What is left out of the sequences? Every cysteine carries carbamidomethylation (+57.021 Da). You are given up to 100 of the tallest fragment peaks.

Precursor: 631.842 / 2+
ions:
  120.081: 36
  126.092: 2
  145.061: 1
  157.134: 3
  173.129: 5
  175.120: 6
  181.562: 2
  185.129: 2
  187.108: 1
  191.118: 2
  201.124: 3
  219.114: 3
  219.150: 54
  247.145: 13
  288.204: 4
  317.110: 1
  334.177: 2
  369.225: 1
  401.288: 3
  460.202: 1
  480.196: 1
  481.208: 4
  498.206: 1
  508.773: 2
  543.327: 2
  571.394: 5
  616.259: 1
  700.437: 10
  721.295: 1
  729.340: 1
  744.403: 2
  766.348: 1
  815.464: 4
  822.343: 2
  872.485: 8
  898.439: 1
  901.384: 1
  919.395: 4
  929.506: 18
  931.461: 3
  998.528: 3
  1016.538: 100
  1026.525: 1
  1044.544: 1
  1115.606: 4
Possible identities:
#1 FVSGGDEK[+42.0106]ILR 0.99
Mods: acetylation on K8; Monoisotopic mass: 1261.6667 Da; Bond coverage: 10 of 10; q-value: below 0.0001; Source protein: Elongator complex protein 2 (ELP2, P42935); Residues: 453-463; Neutral mass: 1261.669 Da
Ions assigned: 1016.538: y9, 219.150: a2, 120.081: immonium F, 929.506: y8, 247.145: b2, 700.437: y5, 872.485: y7, 175.120: y1, 571.394: y4, 288.204: y2, 1115.606: y10, 815.464: y6, 401.288: y3, 998.528: y9-H2O, 126.092: immonium K(ac)-NH3, 334.177: b3, 508.773: y9++, 145.061: int(SG), 317.110: int(SGGD), 187.108: int(VS)

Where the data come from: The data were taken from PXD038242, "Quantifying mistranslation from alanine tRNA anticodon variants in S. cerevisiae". The sample is from Saccharomyces cerevisiae. Peptides were produced with trypsin as the protease. Spectra were acquired by HCD fragmentation; the instrument was Orbitrap Eclipse.